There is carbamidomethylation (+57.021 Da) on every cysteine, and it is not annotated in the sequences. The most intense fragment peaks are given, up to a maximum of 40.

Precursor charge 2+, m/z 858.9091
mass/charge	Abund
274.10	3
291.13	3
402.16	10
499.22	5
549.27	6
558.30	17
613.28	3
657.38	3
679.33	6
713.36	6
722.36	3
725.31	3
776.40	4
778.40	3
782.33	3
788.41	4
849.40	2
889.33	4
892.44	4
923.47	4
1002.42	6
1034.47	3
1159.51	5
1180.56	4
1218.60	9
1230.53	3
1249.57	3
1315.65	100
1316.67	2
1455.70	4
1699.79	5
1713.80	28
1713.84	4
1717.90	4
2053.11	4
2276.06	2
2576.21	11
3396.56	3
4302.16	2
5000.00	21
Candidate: SGEQPPEGFMVPAGWK 0.99
PTMs: none
Precursor error: +3.4 ppm
Explained intensity: 53%
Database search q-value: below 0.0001
Labelled peaks:
274.10: b3+
402.16: b4+
499.22: b5+
558.30: y5+
657.38: y6+
713.36: y13-H2O++
722.36: y13++
725.31: b7+
782.33: b8+
788.41: y7+
1159.51: b11+
1218.60: y11+
1315.65: y12+

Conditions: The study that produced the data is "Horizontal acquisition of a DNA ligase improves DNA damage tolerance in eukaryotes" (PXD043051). Source species: Adineta vaga. Enzyme used for proteolysis: trypsin. For these measurements the instrument was timsTOF Pro.